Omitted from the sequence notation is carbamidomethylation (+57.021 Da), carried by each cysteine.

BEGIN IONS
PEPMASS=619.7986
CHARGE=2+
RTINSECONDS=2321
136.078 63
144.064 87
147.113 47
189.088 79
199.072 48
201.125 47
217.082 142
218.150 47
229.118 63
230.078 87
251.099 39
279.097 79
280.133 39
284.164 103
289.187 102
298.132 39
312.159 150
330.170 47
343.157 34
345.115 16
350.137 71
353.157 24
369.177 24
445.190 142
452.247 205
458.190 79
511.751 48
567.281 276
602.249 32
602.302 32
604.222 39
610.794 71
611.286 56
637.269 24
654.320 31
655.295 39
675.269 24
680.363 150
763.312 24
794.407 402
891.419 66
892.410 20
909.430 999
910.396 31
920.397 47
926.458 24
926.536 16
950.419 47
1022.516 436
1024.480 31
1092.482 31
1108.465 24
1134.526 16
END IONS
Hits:
1) DTIDNLDYAAK, probability 99%
Mods: none; Molecular formula: C53H83N13O21; Precursor mass error: +0.0 ppm; Explained intensity: 83%; Cleavages seen: 9 of 10; Cleavage: one end was not made by the enzyme; Stretches of unproven order: D1-T2
What each peak is: 136.078 -> imm(Y); 147.113 -> y1+; 189.088 -> a2+; 199.072 -> b2-H2O+; 201.125 -> y2-NH3+; 217.082 -> b2+; 218.150 -> y2+; 229.118 -> int(ID); 230.078 -> int(DN); 279.097 -> int(DY); 289.187 -> y3+; 312.159 -> b3-H2O+; 330.170 -> b3+; 350.137 -> int(DYA); 445.190 -> b4+; 452.247 -> y4+; 458.190 -> int(DNLD); 567.281 -> y5+; 610.794 -> precursor-H2O++; 611.286 -> precursor-NH3++; 654.320 -> b6-H2O+; 655.295 -> b6-NH3+; 680.363 -> y6+; 794.407 -> y7+; 891.419 -> y8-H2O+; 892.410 -> y8-NH3+; 909.430 -> y8+; 950.419 -> b8+; 1022.516 -> y9+; 1092.482 -> b10+

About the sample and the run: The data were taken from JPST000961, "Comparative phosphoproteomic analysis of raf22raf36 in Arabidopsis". Derived from Arabidopsis thaliana. The proteins were cleaved with trypsin. For these measurements the instrument was TripleTOF 5600.